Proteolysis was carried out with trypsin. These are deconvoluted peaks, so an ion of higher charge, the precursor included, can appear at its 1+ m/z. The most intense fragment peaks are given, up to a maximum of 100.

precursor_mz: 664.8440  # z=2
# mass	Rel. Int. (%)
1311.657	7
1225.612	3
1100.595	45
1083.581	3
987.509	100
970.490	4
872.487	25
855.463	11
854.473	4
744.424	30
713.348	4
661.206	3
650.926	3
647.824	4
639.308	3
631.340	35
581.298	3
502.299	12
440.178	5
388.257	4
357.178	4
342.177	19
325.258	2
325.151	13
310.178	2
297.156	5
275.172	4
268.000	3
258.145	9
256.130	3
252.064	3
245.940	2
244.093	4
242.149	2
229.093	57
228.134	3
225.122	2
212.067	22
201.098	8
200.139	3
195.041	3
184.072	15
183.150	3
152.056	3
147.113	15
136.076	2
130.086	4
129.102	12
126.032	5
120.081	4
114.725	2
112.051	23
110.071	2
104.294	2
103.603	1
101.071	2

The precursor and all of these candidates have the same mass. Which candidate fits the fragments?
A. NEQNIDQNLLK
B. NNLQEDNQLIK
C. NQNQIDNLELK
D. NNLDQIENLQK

D: NNLDQIENLQK.

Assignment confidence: confident, 99%
Fragment annotation:
Q immonium: 101.071
y1-H2O: 129.102
y1-NH3: 130.086
y1: 147.113
int NL-CO: 200.139
a2: 201.098
b2-NH3: 212.067
int NL: 228.134
b2: 229.093
int QI: 242.149
int DQ: 244.093
y2-NH3: 258.145
y2: 275.172
b3-NH3: 325.151
b3: 342.177
int LDQ: 357.178
y3: 388.257
b4-NH3: 440.178
y4: 502.299
y5: 631.340
y6: 744.424
y7-H2O: 854.473
y7-NH3: 855.463
y7: 872.487
y8-NH3: 970.490
y8: 987.509
y9: 1100.595